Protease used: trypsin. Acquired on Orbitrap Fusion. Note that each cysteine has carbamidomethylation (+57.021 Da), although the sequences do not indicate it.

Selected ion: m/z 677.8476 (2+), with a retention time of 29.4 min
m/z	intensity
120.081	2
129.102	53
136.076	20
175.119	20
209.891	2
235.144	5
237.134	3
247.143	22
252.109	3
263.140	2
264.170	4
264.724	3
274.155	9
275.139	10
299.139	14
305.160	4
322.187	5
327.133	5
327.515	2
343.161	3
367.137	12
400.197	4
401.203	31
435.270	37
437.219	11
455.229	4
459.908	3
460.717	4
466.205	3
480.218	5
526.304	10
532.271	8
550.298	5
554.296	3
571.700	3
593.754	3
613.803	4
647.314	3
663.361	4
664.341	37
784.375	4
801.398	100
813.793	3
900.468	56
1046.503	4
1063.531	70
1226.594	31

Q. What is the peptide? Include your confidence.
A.
1. KYYVHNDIFR - 0.99

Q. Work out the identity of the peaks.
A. 175.119 is y1; 322.187 is y2; 435.270 is y3; 550.298 is y4; 664.341 is y5; 801.398 is y6; 401.203 is y6(2+); 900.468 is y7; 1063.531 is y8; 532.271 is y8(2+); 1226.594 is y9; 613.803 is y9(2+); 455.229 is b3; 554.296 is b4; 460.717 is b7(2+); 305.160 is y2-NH3; 647.314 is y5-NH3; 784.375 is y6-NH3; 1046.503 is y8-NH3; 274.155 is b2-H2O; 275.139 is b2-NH3; 437.219 is b3-H2O; 264.170 is a2; 526.304 is a4; 235.144 is YV-CO internal; 237.134 is VH internal; 252.109 is HN internal; 263.140 is YV internal; 299.139 is YY-CO internal; 327.133 is YY internal; 343.161 is NDI internal; 367.137 is HND internal; 400.197 is YVH internal; 466.205 is VHND internal; 480.218 is HNDI internal; 120.081 is Imm-F; 136.076 is Imm-Y

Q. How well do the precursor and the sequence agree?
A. Theory gives m/z 677.8488; the error is then -1.7 ppm.

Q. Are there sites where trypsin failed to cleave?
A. Yes, 1; the enzyme did not cut after K1.

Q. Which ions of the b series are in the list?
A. b3, b4 and b7.

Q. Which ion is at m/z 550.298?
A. m/z 550.298 is y4: the last 4 residues (DIFR), charge 1+.